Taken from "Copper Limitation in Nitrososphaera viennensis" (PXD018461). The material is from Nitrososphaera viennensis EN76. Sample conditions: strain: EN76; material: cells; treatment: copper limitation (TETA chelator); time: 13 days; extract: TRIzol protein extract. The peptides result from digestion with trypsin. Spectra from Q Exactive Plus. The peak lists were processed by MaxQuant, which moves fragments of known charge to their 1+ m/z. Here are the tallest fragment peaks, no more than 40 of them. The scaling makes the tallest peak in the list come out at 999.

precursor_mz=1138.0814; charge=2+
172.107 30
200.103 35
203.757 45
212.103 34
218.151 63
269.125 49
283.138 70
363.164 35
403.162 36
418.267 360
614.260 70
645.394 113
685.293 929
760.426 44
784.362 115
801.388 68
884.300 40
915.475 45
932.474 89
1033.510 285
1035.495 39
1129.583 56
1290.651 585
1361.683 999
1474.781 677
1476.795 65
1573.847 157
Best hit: QAYGPNAVIAGSITGDDNISLAK - very high, 99%
Theoretical neutral mass: 2274.1492 Da | Matched intensity: 95% | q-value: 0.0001 | Protein match: Putative NADPH-dependent F420 reductase (NVIE_027500, A0A060HVF9) | Location: 68-90 | Precursor neutral mass: 2274.148 Da | Order not fixed by the main ion series: Q1-A2, G4-A7, G11-S12, G15-D16, N18-I19, S20-L21, A22-K23
Assigned peaks: a2 172.107; b2 200.103; int. PN 212.103; y2 218.151; int. GPN 269.125; int. PNA 283.138; b3 363.164; b4-NH3 403.162; y4 418.267; b6-NH3 614.260; y6 645.394; b7-NH3 685.293; y7 760.426; b8-NH3 784.362; b8 801.388; y9 932.474; y10 1033.510; b12 1129.583; y13 1290.651; y14 1361.683; y15 1474.781; y16 1573.847